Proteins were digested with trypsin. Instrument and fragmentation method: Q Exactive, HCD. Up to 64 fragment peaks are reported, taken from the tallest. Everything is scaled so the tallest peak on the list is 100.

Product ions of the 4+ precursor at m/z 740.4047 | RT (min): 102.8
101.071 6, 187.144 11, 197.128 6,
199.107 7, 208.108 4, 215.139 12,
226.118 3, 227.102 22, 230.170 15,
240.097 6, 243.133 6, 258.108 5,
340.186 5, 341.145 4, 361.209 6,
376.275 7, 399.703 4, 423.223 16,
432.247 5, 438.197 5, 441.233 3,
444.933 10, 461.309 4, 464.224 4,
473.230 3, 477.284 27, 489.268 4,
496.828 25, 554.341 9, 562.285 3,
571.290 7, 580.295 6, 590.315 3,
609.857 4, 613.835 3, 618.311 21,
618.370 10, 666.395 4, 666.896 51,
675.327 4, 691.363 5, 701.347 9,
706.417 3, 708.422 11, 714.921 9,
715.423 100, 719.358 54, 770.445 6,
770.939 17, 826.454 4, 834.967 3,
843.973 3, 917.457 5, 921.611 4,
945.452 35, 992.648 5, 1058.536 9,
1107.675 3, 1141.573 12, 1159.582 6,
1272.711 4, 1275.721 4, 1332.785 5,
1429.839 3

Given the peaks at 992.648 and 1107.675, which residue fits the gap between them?
The two peaks differ by 115.027; this matches aspartate (D), residue mass 115.027.

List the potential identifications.
[TMT6plex]-MAGETPELTLEQPPQDASTK[TMT6plex]K[TMT6plex]
Assignment confidence: 99%

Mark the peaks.
376.275	y1 +K[TMT6plex]
921.611	y4 +STK[TMT6plex]
461.309	y4^2
992.648	y5 +A
496.828	y5^2
1107.675	y6 +D
554.341	y6^2
618.370	y7^2 +Q
1332.785	y8 +P
666.896	y8^2
444.933	y8^3
1429.839	y9 +P
715.423	y9^2
477.284	y9^3
843.973	y11^2 +EQ
361.209	b1 +[TMT6plex]-M
432.247	b2 +A
489.268	b3 +G
618.311	b4 +E
719.358	b5 +T
945.452	b7 +PE
1058.536	b8 +L
1159.582	b9 +T
609.857	y7-17^2
706.417	y9-18^2
770.445	y10-18^2
770.939	y10-17^2
834.967	y11-18^2
701.347	b5-18
1141.573	b9-18
590.315	a4
691.363	a5
917.457	a7
187.144	int. LT-28
197.128	int. LT-18
199.107	int. TP
215.139	int. LT
226.118	int. QP
227.102	int. PE
240.097	int. EQ-18
243.133	int. EL
258.108	int. EQ
340.186	int. PEL
341.145	int. PQD
438.197	int. PPQD
441.233	int. TPEL
101.071	immonium Q
230.170	whole tag

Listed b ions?
b1, b2, b3, b4, b5, b7, b8 and b9.

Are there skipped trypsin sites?
1, located after K20.

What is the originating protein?
Apoptosis regulator BAX (Bax, Q07813), residues 38 to 58; the same sequence is also encoded elsewhere (other genes: 1).

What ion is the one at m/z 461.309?
Identity of m/z 461.309: y4^2 - the last 4 residues (STKK), charge 2+.